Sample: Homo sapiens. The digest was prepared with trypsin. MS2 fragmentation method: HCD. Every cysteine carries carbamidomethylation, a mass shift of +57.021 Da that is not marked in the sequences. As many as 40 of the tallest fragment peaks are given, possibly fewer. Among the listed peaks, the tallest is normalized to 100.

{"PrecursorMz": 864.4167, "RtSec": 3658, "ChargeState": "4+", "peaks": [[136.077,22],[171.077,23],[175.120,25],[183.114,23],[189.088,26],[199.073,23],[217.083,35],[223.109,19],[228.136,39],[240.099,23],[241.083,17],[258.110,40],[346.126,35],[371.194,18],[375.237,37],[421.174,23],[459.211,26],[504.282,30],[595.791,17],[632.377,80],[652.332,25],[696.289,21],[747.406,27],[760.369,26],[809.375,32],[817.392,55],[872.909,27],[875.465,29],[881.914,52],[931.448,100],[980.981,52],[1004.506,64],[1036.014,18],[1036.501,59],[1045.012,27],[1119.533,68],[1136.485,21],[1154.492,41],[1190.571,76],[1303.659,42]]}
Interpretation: STSYQELSEELVQVVENSELADEQDKETVR (99%)
Modifications: none
Precursor error: +3.1 ppm
Share of listed intensity explained: 94%
Cleavages seen: 20 of 29
From protein: Proton-activated chloride channel (PACC1, Q9H813)
Position in protein: 7-36
Organism: Homo sapiens
Explained peaks:
- y(16)++, 931.448
- y(5), 632.377
- y(10), 1190.571
- y(9), 1119.533
- y(8), 1004.506
- y(18)-NH3++, 1036.501
- y(14)++, 817.392
- y(15)++, 881.914
- y(17)++, 980.981
- y(11), 1303.659
- b(10), 1154.492
- b(3)-H2O, 258.110
- int VQ, 228.136
- y(3), 375.237
- int SEE, 346.126
- int SE, 217.083
- b(7), 809.375
- y(4), 504.282
- y(7), 875.465
- y(15)-H2O++, 872.909
- y(6), 747.406
- y(18)++, 1045.012
- b(2), 189.088
- y(13)++, 760.369
- int ELSE, 459.211
- y(1), 175.120
- y(11)++, 652.332
- int SE-H2O, 199.073
- b(4)-H2O, 421.174
- b(2)-H2O, 171.077
- imm(Y), 136.077
- b(10)-H2O, 1136.485
- b(6), 696.289
- y(18)-H2O++, 1036.014
- int QEL, 371.194
- y(10)++, 595.791